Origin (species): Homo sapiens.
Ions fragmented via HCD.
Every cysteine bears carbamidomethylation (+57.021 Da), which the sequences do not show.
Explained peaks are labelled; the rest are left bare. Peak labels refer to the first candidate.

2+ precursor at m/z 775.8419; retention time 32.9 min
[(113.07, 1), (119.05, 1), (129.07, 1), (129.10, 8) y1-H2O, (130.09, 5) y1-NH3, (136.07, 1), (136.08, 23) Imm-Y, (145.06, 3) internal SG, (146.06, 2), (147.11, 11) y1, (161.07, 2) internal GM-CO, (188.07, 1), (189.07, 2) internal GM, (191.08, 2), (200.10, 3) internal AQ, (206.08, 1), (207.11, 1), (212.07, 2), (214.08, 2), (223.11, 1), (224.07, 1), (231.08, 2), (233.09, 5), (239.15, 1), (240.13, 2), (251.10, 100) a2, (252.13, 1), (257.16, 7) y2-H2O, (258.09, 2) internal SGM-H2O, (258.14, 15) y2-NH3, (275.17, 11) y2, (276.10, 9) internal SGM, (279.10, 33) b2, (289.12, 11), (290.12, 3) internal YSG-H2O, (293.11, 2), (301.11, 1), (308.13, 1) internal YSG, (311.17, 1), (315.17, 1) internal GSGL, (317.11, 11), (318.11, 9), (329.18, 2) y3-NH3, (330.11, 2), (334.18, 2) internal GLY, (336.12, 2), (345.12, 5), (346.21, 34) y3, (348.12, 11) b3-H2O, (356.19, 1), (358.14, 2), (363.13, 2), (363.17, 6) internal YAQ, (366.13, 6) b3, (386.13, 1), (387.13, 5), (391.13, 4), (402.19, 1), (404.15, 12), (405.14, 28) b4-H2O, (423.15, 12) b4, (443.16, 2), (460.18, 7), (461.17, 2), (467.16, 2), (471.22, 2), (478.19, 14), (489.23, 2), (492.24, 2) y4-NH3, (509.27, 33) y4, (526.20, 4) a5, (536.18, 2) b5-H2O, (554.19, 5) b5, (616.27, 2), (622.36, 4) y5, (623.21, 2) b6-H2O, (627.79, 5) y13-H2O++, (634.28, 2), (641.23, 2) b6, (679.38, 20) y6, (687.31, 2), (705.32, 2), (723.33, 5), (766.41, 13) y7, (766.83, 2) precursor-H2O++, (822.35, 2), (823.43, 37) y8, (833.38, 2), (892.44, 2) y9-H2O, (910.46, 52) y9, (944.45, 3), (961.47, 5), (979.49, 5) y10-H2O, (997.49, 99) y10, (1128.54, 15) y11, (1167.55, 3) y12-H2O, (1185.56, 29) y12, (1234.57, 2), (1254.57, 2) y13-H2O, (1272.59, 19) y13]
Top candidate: DYSGMSSGSGLYAQK, probability 99%
PTMs: none
Chemical formula: C65H99N17O25S
Theoretical neutral mass: 1549.6719 Da
Precursor error: -1.7 ppm
Organism: Homo sapiens